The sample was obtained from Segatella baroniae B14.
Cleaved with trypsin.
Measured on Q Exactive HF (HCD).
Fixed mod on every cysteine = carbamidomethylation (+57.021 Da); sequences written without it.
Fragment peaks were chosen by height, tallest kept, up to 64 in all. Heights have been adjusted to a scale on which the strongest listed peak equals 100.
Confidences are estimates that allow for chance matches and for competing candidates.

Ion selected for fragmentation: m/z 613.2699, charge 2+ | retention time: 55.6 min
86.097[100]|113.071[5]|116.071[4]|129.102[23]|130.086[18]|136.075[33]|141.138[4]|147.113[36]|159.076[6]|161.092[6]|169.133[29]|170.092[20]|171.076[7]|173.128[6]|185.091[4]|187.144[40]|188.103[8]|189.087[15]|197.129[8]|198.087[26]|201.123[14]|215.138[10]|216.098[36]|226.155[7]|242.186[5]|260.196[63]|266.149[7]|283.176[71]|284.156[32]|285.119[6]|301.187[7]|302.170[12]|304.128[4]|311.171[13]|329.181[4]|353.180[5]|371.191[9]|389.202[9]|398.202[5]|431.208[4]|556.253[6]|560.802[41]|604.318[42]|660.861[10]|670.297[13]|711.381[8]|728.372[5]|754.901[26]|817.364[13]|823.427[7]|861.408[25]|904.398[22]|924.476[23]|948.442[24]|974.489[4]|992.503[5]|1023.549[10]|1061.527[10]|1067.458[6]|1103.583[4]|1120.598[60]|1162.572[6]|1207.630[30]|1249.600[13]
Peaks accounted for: 136.075 [Y immonium]; 904.398 [y7]; 817.364 [y6]; 670.297 [y5]; 1067.458 [y8]; 159.076 [b2]; 556.253 [y4]; 304.128 [b3-H2O]
Rank 1: GTYSFNSYMR 0.90
Molecular formula: C54H76N14O17S | Monoisotopic mass: 1224.5234 Da | Mass error: +1.5 ppm | Backbone bonds with an ion: 5 of 9 | Species: Segatella baroniae | Residues whose order the peaks leave open: G1-T2, S7-R10
Looks chimeric with: GGTISTISPVTYREDIK/3 at m/z 612.99, with 147.113 [y1]; 216.098 [b3]; 260.196 [y2]; 329.181 [b4]; 823.427 [y6]; 924.476 [y7]; 1023.549 [y8]; 1120.598 [y9]; 1207.630 [y10]